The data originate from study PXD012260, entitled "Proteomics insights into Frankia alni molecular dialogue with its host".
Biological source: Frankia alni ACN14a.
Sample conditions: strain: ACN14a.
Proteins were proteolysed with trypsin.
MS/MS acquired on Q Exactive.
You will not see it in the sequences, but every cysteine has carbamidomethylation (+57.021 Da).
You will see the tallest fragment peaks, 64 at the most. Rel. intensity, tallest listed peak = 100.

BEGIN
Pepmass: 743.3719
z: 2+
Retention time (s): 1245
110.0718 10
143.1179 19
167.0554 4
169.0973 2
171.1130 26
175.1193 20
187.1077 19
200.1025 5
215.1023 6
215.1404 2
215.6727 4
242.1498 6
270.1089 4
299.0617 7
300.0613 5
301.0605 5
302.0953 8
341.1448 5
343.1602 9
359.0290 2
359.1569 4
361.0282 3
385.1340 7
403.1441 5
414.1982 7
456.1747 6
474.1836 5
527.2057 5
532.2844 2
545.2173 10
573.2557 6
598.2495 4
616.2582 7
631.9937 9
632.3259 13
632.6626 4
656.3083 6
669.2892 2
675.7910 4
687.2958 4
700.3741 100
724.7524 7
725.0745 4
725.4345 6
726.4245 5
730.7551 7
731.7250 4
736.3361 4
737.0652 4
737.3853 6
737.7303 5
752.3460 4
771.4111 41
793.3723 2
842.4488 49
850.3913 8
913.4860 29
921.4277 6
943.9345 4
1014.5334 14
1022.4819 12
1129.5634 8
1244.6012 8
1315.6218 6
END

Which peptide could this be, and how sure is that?
#1 AVADDTAAAPAASGAAR: near certain

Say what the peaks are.
175.1193 y1
532.2844 y6
700.3741 y8
771.4111 y9
842.4488 y10
913.4860 y11
1014.5334 y12
1129.5634 y13
1315.6218 y15
171.1130 b2
242.1498 b3
573.2557 b6
143.1179 a2
169.0973 internal-AP
200.1025 internal-GAA
359.1569 internal-DTAA
403.1441 internal-ADDT

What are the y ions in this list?
y1, y6, y8, y9, y10, y11, y12, y13 and y15.

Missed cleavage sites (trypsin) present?
Zero missed sites.